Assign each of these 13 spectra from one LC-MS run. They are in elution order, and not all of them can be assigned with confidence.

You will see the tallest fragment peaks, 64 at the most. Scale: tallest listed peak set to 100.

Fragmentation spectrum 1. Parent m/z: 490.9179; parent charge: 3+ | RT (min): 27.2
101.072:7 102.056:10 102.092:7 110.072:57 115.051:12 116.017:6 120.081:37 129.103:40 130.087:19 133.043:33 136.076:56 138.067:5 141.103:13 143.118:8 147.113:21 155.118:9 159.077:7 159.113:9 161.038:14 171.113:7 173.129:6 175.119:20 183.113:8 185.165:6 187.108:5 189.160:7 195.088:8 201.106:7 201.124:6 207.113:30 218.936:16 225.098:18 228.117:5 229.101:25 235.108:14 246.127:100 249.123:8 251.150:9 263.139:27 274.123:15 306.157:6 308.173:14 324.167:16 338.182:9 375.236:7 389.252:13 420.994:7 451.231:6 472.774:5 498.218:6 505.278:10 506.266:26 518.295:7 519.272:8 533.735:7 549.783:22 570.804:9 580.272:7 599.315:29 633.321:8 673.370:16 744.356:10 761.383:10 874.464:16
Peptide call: C[Carbamidomethyl]IVSHLQDEK[GG]K [0.99]
Error: +1.5 ppm
Residues the ladder does not order: C1-I2
Peak annotations: 101.072 [Imm-Q], 102.056 [Imm-E], 110.072 [Imm-H], 129.103 [y(1)-H2O+], 130.087 [y(1)-NH3+], 133.043 [a(1)+], 147.113 [y(1)+], 246.127 [a(2)+], 274.123 [b(2)+], 306.157 [int VSH-H2O], 324.167 [int VSH], 338.182 [int SHL], 389.252 [y(2)+], 506.266 [y(7)++], 518.295 [y(3)+], 549.783 [y(8)++], 599.315 [y(9)++], 633.321 [y(4)+], 744.356 [y(5)-NH3+], 761.383 [y(5)+], 874.464 [y(6)+]

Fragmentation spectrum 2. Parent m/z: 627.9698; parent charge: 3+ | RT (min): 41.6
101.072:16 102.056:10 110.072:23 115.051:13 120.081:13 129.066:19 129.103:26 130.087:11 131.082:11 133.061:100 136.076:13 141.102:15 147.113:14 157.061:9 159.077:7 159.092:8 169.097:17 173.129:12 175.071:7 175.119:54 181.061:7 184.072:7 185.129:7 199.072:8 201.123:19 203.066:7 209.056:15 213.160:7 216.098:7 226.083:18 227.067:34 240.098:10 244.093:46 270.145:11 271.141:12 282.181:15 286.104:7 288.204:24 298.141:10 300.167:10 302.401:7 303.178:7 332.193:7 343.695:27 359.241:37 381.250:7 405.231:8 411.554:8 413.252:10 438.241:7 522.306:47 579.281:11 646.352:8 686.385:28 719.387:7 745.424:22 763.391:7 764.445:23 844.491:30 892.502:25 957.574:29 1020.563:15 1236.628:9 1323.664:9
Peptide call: DQN[Deamidated]SLSSEQQK[GG]YAIR [0.90]
Error: +0.6 ppm
Residues the ladder does not order: D1-Q2, N3-L5, S7-E8
Peak annotations: 101.072 [Imm-Q], 102.056 [Imm-E], 136.076 [Imm-Y], 175.119 [y(1)+], 216.098 [a(2)+], 226.083 [b(2)-H2O+], 227.067 [b(2)-NH3+], 244.093 [b(2)+], 288.204 [y(2)+], 359.241 [y(3)+], 438.241 [y(6)-NH3++], 522.306 [y(4)+], 764.445 [y(5)+], 892.502 [y(6)+], 1020.563 [y(7)+], 1236.628 [y(9)+], 1323.664 [y(10)+]

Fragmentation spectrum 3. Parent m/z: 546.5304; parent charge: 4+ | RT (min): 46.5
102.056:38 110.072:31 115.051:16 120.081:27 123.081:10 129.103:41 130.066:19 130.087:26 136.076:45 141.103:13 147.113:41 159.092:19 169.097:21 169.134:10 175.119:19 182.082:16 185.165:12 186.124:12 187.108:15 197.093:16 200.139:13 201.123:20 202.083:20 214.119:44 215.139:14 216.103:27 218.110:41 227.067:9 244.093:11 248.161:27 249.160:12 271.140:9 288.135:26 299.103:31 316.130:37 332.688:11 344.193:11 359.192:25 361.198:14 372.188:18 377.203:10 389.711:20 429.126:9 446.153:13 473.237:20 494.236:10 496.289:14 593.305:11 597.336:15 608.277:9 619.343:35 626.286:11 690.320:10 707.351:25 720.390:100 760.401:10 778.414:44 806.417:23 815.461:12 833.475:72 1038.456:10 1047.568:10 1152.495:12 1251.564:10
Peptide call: VNLNHEVSNEDVLTK[GG]ETK [0.99]
Error: +2.7 ppm
Residues the ladder does not order: V1-N2, L3-E6, S8-E10
Peak annotations: 102.056 [Imm-E], 110.072 [Imm-H], 129.103 [y(1)-H2O+], 130.087 [y(1)-NH3+], 147.113 [y(1)+], 186.124 [a(2)+], 197.093 [b(2)-NH3+], 214.119 [b(2)+], 248.161 [y(2)+], 359.192 [y(3)-H2O+], 377.203 [y(3)+], 446.153 [int SNED], 473.237 [int TK[GG]E], 494.236 [int LNHE], 619.343 [y(4)+], 626.286 [b(11)++], 690.320 [b(6)-NH3+], 707.351 [b(6)+], 720.390 [y(5)+], 806.417 [b(7)+], 815.461 [y(6)-H2O+], 833.475 [y(6)+], 1047.568 [y(8)+], 1251.564 [b(11)+]

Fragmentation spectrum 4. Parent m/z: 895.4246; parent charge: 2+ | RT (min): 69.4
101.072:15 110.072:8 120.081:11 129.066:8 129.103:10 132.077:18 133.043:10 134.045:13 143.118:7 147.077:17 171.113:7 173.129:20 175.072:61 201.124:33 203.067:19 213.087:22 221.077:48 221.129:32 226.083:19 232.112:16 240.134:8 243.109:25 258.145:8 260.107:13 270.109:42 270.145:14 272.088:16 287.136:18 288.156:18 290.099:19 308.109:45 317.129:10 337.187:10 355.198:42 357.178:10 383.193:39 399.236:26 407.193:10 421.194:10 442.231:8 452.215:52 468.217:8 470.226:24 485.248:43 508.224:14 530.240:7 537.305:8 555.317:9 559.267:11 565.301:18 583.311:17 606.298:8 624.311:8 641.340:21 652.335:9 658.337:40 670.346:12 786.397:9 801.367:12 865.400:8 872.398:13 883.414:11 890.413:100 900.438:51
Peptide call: NQK[GG]GVC[Carbamidomethyl]VPN[Deamidated]GLSLSSD [0.90]
Error: +1.9 ppm
Residues the ladder does not order: N1-Q2, G4-V5, P8-L11
Peak annotations: 101.072 [Imm-Q], 133.043 [Imm-C(cam)], 134.045 [y(1)+], 203.067 [y(2)-H2O+], 221.077 [y(2)+], 226.083 [b(2)-NH3+], 240.134 [int GLS-H2O], 243.109 [b(2)+], 258.145 [int GLS], 270.109 [int PN[Deamidated]G], 270.145 [int SLS-H2O], 288.156 [int SLS], 290.099 [y(3)-H2O+], 308.109 [y(3)+], 317.129 [int GVC[Carbamidomethyl]], 383.193 [int PN[Deamidated]GL], 399.236 [int K[GG]GV], 421.194 [y(4)+], 468.217 [b(3)-NH3+], 470.226 [int PN[Deamidated]GLS], 485.248 [b(3)+], 508.224 [y(5)+], 559.267 [int K[GG]GVC[Carbamidomethyl]], 583.311 [int PN[Deamidated]GLSL], 624.311 [b(5)-NH3+], 641.340 [b(5)+], 801.367 [b(6)+], 872.398 [y(9)-H2O+], 883.414 [b(7)-NH3+], 890.413 [y(9)+], 900.438 [b(7)+]

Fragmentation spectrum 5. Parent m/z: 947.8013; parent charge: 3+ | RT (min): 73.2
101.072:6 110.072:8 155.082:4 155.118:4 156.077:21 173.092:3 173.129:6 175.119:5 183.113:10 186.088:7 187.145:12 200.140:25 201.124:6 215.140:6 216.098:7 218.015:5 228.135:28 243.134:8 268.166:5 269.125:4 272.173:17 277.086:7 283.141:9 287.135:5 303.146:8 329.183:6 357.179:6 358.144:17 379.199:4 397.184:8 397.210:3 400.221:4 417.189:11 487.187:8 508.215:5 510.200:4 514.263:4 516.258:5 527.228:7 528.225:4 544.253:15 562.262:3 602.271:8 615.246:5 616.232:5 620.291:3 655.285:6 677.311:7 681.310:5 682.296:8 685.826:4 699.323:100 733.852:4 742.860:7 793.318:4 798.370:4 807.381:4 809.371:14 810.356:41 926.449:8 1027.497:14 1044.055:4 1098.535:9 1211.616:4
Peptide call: QVM[Oxidation]EEK[GG]LNATNIELATVQPGQNFH [0.90]
Error: +2.0 ppm
Residues the ladder does not order: Q1-V2, M3-E13, V17-Q18, G20-Q21
Peak annotations: 101.072 [a(1)+], 110.072 [Imm-H], 155.082 [int PG], 156.077 [y(1)+], 173.092 [int AT], 173.129 [int TV-CO], 183.113 [int TV-H2O], 186.088 [int NA], 200.140 [a(2)+], 201.124 [int TV], 215.140 [int IE-CO], 216.098 [int TN], 228.135 [b(2)+], 243.134 [int IE], 269.125 [int NAT-H2O], 277.086 [int M[Oxidation]E], 283.141 [int QPG], 287.135 [int NAT], 303.146 [y(2)+], 329.183 [int TNI], 357.179 [int NIE], 358.144 [b(3)-NH3+], 397.184 [int PGQN], 400.221 [int LNAT], 417.189 [y(3)+], 487.187 [b(4)-NH3+], 528.225 [y(4)-NH3+], 544.253 [int PGQNF], 602.271 [y(5)+], 615.246 [b(5)-H2O+], 616.232 [b(5)-NH3+], 682.296 [y(6)-NH3+], 685.826 [b(11)-H2O++], 699.323 [y(6)+], 742.860 [b(12)-NH3++], 807.381 [b(13)-NH3++], 810.356 [y(7)-NH3+], 926.449 [y(8)+], 1027.497 [y(9)+], 1098.535 [y(10)+], 1211.616 [y(11)+]

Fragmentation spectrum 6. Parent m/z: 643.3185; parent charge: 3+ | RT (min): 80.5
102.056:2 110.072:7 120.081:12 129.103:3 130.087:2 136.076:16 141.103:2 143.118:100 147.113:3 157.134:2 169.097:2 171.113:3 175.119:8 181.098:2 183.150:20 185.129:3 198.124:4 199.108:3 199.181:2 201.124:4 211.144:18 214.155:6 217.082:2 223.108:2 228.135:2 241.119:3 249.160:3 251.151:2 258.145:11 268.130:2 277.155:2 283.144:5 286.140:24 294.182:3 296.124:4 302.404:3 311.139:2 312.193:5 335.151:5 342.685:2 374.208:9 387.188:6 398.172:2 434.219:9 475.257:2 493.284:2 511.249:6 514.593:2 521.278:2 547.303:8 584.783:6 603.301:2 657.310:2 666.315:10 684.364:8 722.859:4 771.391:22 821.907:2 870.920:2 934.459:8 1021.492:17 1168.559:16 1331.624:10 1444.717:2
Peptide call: [Carbamidomethyl]-LDTPLYFSYSHLVC[Carbamidomethyl]R [0.85]
Error: +2.0 ppm
Residues the ladder does not order: none
Peak annotations: 110.072 [Imm-H], 120.081 [Imm-F], 136.076 [Imm-Y], 143.118 [a(1)+], 171.113 [b(1)+], 175.119 [y(1)+], 181.098 [int TP-H2O], 183.150 [int PL-CO], 199.108 [int TP], 211.144 [int PL], 217.082 [int DT], 249.160 [int LY-CO], 251.151 [int HL], 258.145 [a(2)+], 268.130 [b(2)-H2O+], 277.155 [int LY], 283.144 [int YF-CO], 286.140 [b(2)+], 294.182 [int TPL-H2O], 311.139 [int YF], 312.193 [int TPL], 335.151 [y(2)+], 342.685 [y(5)++], 374.208 [int PLY], 387.188 [b(3)+], 398.172 [int YFS], 434.219 [y(3)+], 475.257 [int TPLY], 511.249 [y(8)++], 514.593 [y(12)+++], 521.278 [int PLYF], 547.303 [y(4)+], 584.783 [y(9)++], 657.310 [y(10)-H2O++], 666.315 [y(10)++], 684.364 [y(5)+], 722.859 [y(11)++], 771.391 [y(6)+], 821.907 [y(13)++], 934.459 [y(7)+], 1021.492 [y(8)+], 1168.559 [y(9)+], 1331.624 [y(10)+], 1444.717 [y(11)+]

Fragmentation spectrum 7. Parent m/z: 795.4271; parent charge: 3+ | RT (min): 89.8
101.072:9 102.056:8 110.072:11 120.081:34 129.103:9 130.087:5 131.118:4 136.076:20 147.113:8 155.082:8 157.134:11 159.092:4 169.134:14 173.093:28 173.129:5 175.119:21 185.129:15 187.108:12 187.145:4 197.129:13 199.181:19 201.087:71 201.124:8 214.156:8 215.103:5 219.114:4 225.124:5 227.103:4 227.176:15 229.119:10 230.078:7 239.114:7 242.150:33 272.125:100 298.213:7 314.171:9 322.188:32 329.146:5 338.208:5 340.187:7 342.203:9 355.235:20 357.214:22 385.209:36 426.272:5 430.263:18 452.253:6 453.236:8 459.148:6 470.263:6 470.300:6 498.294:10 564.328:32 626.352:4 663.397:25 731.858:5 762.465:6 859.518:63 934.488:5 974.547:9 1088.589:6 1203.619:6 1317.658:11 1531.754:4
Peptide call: AEALIQLLDVNDNDPVVK[GG]FR at M+1 [0.99]
Residues the ladder does not order: A1-E2, D9-V10
Peak annotations: 101.072 [Imm-Q], 102.056 [Imm-E], 120.081 [Imm-F], 157.134 [int AL-CO], 169.134 [int PV-CO], 173.093 [a(2)+], 175.119 [y(1)+], 185.129 [int AL], 187.108 [int DV-CO], 197.129 [int PV], 199.181 [int LI-CO], 201.087 [b(2)+], 201.124 [int LD-CO], 214.156 [int IQ-CO], 215.103 [int DV], 227.176 [int LI], 229.119 [int LD], 230.078 [int ND], 242.150 [int IQ], 272.125 [b(3)+], 298.213 [int ALI], 314.171 [int EAL], 322.188 [y(2)+], 329.146 [int DVN], 342.203 [int LLD], 355.235 [int LIQ], 357.214 [a(4)+], 385.209 [b(4)+], 426.272 [int ALIQ], 430.263 [y(6)++], 459.148 [int NDND], 470.263 [int QLLD], 470.300 [a(5)+], 498.294 [b(5)+], 564.328 [y(3)+], 626.352 [b(6)+], 663.397 [y(4)+], 762.465 [y(5)+], 859.518 [y(6)+], 934.488 [y(15)-H2O++], 974.547 [y(7)+], 1088.589 [y(8)+], 1203.619 [y(9)+], 1317.658 [y(10)+], 1531.754 [y(12)+]

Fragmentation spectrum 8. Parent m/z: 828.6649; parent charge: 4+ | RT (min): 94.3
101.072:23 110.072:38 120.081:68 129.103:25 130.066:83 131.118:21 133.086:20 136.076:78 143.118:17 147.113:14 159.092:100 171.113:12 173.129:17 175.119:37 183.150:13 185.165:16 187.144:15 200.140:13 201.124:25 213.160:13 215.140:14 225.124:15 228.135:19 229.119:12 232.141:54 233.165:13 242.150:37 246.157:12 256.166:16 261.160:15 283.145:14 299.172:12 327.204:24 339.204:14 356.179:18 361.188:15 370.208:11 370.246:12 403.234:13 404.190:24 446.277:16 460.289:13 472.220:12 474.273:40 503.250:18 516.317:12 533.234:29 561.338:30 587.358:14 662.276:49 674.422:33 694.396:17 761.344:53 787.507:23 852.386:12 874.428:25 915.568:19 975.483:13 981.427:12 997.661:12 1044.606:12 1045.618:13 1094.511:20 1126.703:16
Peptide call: VGAGLGGLLTDK[GG]VSPTGGGPWDWTLVEEGDGR at M+1 [0.90]
Residues the ladder does not order: V1-A3, G4-W23, G29-D30
Peak annotations: 129.103 [a(2)+], 159.092 [Imm-W], 175.119 [y(1)+], 200.140 [a(3)+], 228.135 [b(3)+], 232.141 [y(2)+], 242.150 [int AGL], 299.172 [int GAGL], 404.190 [y(4)+], 533.234 [y(5)+], 662.276 [y(6)+], 761.344 [y(7)+], 874.428 [y(8)+], 975.483 [y(9)+]

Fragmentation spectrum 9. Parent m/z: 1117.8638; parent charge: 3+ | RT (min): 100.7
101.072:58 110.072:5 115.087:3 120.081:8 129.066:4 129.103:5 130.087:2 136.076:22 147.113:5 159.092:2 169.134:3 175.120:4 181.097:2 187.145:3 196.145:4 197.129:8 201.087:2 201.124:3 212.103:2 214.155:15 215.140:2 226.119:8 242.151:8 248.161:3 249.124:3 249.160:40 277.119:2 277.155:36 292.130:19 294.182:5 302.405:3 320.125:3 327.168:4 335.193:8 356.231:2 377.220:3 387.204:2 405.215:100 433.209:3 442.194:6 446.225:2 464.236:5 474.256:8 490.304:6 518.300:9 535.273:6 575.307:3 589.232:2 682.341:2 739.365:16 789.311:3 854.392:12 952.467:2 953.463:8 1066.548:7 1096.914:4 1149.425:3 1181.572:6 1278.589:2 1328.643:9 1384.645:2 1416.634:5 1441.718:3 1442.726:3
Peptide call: LYQIPQTDM[Oxidation]AEC[Carbamidomethyl]AEK[GG]LFDLVDGFAESTK at M+2 [0.98]
Residues the ladder does not order: L1-Y2, P5-K15
Peak annotations: 101.072 [Imm-Q], 120.081 [Imm-F], 129.103 [y(1)-H2O+], 130.087 [y(1)-NH3+], 136.076 [Imm-Y], 147.113 [y(1)+], 159.092 [y(3)-H2O++], 201.087 [int AE], 214.155 [int QI-CO], 226.119 [int PQ], 242.151 [int QI], 248.161 [y(2)+], 249.160 [a(2)+], 277.155 [b(2)+], 292.130 [int YQ], 320.125 [int DGF], 327.168 [int PQT], 335.193 [y(3)+], 356.231 [int K[GG]L], 377.220 [a(3)+], 387.204 [b(3)-H2O+], 405.215 [b(3)+], 442.194 [int PQTD], 446.225 [y(4)-H2O+], 464.236 [y(4)+], 490.304 [a(4)+], 518.300 [b(4)+], 535.273 [y(5)+], 589.232 [int PQTDM[Oxidation]], 682.341 [y(6)+], 739.365 [y(7)+], 854.392 [y(8)+], 953.463 [y(9)+], 1066.548 [y(10)+], 1181.572 [y(11)+], 1328.643 [y(12)+], 1384.645 [y(24)-CH4SO++], 1416.634 [y(24)++], 1441.718 [y(13)+], 1442.726 [y(13)+ 13C]

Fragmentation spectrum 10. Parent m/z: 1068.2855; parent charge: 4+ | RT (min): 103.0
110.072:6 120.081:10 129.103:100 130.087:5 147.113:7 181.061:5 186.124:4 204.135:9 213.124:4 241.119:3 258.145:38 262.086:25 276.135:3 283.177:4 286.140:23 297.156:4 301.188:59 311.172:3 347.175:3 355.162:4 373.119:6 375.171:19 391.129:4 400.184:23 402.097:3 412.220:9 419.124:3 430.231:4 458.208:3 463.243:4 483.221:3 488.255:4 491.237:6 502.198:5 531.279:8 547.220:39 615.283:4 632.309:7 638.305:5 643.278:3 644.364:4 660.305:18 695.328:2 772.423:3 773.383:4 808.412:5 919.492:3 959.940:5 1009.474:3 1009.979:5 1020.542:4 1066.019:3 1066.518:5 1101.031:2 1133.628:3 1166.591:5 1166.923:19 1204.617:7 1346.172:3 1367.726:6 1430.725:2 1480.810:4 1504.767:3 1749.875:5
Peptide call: [Carbamidomethyl]-VENM[Oxidation]IIPAQGHFGISAATGGLADDHDVLSFLTFQLTEPGK [0.40]
Peak annotations: 110.072 [Imm-H], 120.081 [Imm-F], 129.103 [a(1)+], 130.087 [y(1)-NH3+], 147.113 [y(1)+], 186.124 [y(2)-H2O+], 204.135 [y(2)+], 258.145 [a(2)+], 262.086 [int NM[Oxidation]], 276.135 [int FQ], 283.177 [y(3)-H2O+], 286.140 [b(2)+], 297.156 [int PAQ], 301.188 [y(3)+], 373.119 [int ENM[Oxidation]-H2O], 375.171 [int NM[Oxidation]I], 391.129 [int ENM[Oxidation]], 400.184 [b(3)+], 412.220 [y(4)-H2O+], 430.231 [y(4)+], 483.221 [b(4)-CH4SO+], 488.255 [int NM[Oxidation]II], 491.237 [int PAQGH], 531.279 [y(5)+], 547.220 [b(4)+], 632.309 [b(11)++], 638.305 [int PAQGHF], 643.278 [b(5)-NH3+], 644.364 [y(6)+], 660.305 [b(5)+], 772.423 [y(7)+], 773.383 [b(6)+], 919.492 [y(8)+], 1020.542 [y(9)+], 1133.628 [y(10)+], 1166.591 [y(34)+++], 1166.923 [y(34)+++ 13C], 1367.726 [y(12)+], 1430.725 [y(28)++], 1480.810 [y(13)+], 1749.875 [b(33)++]

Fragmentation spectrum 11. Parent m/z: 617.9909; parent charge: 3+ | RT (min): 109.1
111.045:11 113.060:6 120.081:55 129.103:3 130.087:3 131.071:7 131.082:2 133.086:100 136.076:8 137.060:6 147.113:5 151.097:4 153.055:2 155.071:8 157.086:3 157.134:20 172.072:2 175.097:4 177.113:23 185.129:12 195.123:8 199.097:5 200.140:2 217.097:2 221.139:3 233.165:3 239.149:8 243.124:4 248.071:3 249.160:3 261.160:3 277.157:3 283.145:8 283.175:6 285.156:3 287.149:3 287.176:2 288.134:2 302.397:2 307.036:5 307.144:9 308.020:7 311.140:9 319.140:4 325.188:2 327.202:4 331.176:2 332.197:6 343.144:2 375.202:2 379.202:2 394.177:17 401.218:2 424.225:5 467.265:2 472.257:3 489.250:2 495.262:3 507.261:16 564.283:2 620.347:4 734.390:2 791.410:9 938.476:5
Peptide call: ALFYLFSAFGNILSC[Carbamidomethyl]K at M+1 [0.99]
Residues the ladder does not order: A1-L2, L5-A8
Peak annotations: 120.081 [Imm-F], 129.103 [y(1)-H2O+], 130.087 [y(1)-NH3+], 136.076 [Imm-Y], 147.113 [y(1)+], 157.134 [a(2)+], 185.129 [b(2)+], 285.156 [int GNI], 307.144 [y(2)+], 319.140 [int FGN], 332.197 [b(3)+], 394.177 [y(3)+], 424.225 [int LFY], 467.265 [a(4)+], 489.250 [y(4)-H2O+], 495.262 [b(4)+], 507.261 [y(4)+], 620.347 [y(5)+], 734.390 [y(6)+], 791.410 [y(7)+], 938.476 [y(8)+]

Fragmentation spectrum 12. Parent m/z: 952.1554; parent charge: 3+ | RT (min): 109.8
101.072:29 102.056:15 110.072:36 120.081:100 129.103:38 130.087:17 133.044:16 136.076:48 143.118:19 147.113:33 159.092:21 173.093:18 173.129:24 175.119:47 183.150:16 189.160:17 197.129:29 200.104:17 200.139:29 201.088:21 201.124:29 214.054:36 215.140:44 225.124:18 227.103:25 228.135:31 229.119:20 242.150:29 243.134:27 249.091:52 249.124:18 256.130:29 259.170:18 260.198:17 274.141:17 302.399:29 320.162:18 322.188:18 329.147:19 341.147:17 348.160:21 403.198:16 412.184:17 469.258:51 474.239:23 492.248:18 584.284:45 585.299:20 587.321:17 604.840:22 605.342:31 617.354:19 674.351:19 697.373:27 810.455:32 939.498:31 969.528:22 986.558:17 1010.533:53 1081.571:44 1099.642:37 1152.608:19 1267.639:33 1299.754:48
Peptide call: TM[Oxidation]VGQGK[GG]TVIQAEIDAAAELIDFFR at M+1 [0.98]
Residues the ladder does not order: T1-M2, G4-I14
Peak annotations: 101.072 [Imm-Q], 102.056 [Imm-E], 120.081 [Imm-F], 175.119 [y(1)+], 249.091 [b(2)+], 320.162 [a(3)+], 322.188 [y(2)+], 329.147 [int QAE], 348.160 [b(3)+], 469.258 [y(3)+], 584.284 [y(4)+], 697.373 [y(5)+], 810.455 [y(6)+], 939.498 [y(7)+], 1010.533 [y(8)+], 1081.571 [y(9)+], 1152.608 [y(10)+], 1267.639 [y(11)+]

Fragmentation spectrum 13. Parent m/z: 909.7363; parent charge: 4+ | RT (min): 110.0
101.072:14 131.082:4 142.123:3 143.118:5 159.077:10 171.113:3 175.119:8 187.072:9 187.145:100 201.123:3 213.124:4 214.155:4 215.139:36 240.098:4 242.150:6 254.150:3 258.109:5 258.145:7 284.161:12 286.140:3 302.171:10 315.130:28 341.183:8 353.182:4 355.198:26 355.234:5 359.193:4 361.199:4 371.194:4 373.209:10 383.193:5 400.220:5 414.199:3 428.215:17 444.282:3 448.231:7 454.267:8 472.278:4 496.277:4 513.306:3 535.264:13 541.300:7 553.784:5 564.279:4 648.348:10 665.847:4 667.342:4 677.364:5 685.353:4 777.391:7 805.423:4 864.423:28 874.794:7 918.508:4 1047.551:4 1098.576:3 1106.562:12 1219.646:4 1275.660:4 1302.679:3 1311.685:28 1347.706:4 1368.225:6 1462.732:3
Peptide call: TISAVGEQLLPTVEHLQLELDQLK[GG]SELSSWR at M+2 [0.98]
Residues the ladder does not order: T1-I2, G6-L9, P11-E14, H15-L20
Peak annotations: 101.072 [Imm-Q], 131.082 [int SA-CO], 143.118 [int AV-CO], 159.077 [int SA], 171.113 [int AV], 175.119 [y(1)+], 187.072 [int GE], 187.145 [a(2)+], 201.123 [int IS], 214.155 [int QL-CO], 215.139 [b(2)+], 240.098 [int EQ-H2O], 242.150 [int QL], 258.109 [int EQ], 258.145 [int SAV], 284.161 [b(3)-H2O+], 286.140 [int VGE], 302.171 [b(3)+], 315.130 [int GEQ], 353.182 [int EQL-H2O], 355.198 [b(4)-H2O+], 355.234 [int QLL], 361.199 [y(2)+], 371.194 [int EQL], 373.209 [b(4)+], 414.199 [int VGEQ], 428.215 [int GEQL], 444.282 [a(5)+], 448.231 [y(3)+], 454.267 [b(5)-H2O+], 472.278 [b(5)+], 535.264 [y(4)+], 553.784 [y(8)++], 564.279 [int PTVEH], 648.348 [y(5)+], 665.847 [y(10)-NH3++], 677.364 [int PTVEHL], 777.391 [y(6)+], 864.423 [y(7)+], 874.794 [y(21)+++], 1098.576 [y(17)++], 1106.562 [y(8)+], 1219.646 [y(9)+], 1302.679 [y(21)-H2O++], 1311.685 [y(21)++], 1347.706 [y(10)+], 1368.225 [y(22)++], 1462.732 [y(11)+]

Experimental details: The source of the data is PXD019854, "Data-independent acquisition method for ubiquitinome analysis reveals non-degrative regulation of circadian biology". The specimen is from Homo sapiens. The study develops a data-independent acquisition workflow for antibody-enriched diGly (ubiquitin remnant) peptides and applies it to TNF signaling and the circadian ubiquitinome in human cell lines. The sample: strain: U2OS; material: cells; treatment: MG132 (proteasome inhibitor); dose: 10 µM; time: 4 h; medium: DMEM with 10% fetal bovine serum; extract: diGly (K-ε-GG) antibody enrichment; fraction: pool P1. The peptides come from proteins digested with trypsin. Fragment spectra were generated by HCD and measured on Q Exactive.